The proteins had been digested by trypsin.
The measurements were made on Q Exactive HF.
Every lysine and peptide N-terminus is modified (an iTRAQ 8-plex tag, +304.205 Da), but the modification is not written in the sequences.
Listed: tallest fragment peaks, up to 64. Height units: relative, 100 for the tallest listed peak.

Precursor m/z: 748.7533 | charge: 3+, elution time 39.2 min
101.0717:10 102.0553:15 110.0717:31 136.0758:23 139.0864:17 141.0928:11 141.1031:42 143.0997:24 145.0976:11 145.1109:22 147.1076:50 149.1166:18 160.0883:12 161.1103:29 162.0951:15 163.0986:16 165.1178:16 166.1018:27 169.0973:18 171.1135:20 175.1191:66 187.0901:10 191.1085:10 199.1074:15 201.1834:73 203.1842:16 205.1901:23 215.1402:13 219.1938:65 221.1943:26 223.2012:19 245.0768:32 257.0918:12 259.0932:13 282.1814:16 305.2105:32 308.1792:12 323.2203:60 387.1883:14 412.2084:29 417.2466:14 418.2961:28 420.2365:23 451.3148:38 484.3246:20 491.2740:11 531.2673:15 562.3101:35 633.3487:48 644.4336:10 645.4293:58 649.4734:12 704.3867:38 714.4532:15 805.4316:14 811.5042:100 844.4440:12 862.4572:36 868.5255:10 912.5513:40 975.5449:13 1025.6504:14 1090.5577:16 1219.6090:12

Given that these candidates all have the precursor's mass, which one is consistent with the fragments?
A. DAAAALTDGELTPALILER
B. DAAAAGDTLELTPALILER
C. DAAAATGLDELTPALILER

C

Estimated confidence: 99%
Peak labels: y7 at 811.5042 | y1 at 175.1191 | b4 at 633.3487 | y8 at 912.5513 | b5 at 704.3867 | b7 at 862.4572 | b3 at 562.3101 | cleaved tag at 305.2105 | b1 at 420.2365 | int(PAL) at 282.1814 | b9 at 1090.5577 | immonium E at 102.0553 | y6 at 714.4532 | y3 at 417.2466 | int(TGLD) at 387.1883 | b6 at 805.4316 | y9 at 1025.6504 | b8 at 975.5449 | b10 at 1219.6090 | b7-H2O at 844.4440 | b2 at 491.2740